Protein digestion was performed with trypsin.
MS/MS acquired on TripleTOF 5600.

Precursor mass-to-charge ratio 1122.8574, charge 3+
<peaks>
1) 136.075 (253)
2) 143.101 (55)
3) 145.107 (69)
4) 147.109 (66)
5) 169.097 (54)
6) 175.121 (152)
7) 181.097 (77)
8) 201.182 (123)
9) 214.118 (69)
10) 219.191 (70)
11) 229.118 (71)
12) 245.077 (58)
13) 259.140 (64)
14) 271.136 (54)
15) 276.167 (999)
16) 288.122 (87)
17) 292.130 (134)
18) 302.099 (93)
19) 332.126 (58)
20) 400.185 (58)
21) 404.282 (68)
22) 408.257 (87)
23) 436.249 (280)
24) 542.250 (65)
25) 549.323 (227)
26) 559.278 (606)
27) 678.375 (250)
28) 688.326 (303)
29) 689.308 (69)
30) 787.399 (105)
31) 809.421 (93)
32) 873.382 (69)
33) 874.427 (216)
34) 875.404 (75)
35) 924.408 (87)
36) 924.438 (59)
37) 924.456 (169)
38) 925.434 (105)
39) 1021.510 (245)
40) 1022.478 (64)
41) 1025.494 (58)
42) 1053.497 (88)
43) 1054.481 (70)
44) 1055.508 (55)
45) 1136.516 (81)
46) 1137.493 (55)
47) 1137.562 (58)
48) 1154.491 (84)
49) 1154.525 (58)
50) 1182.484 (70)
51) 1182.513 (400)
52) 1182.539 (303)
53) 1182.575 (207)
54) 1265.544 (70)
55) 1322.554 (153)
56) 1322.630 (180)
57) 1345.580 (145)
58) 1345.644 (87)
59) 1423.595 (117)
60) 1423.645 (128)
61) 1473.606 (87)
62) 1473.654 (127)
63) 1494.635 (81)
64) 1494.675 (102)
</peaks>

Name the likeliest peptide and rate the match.
#1 (itraq8)-MLEMDEEYQGNVEATGEDFSVEPADTR: almost certain, 99%

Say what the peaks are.
y2 (276.167), y5 (559.278), y6 (688.326), b7 (1182.539), b1 (436.249), immonium Y (136.075), b3 (678.375), y9 (1021.510), y8 (874.427), b5 (924.456), y1 (175.121), b8 (1345.580), int(YQ) (292.130), y13 (1423.645), b9 (1473.654), y7 (787.399), y14 (1494.675), b4 (809.421), int(GED) (302.099), b6 (1053.497), int(TGE) (288.122), a1 (408.257), y10 (1136.516), int(VE) (229.118), y11 (1265.544), int(NV) (214.118), y5-NH3 (542.250), y2-NH3 (259.140), int(DE) (245.077), int(GNVE) (400.185), a6 (1025.494), int(PA) (169.097), y5-H2O 2+ (271.136)

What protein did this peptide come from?
Large ribosomal subunit protein uL18 C-terminal eukaryotes domain-containing protein (Ahy_B02g057460, A0A445ACF8), residues 112 to 138.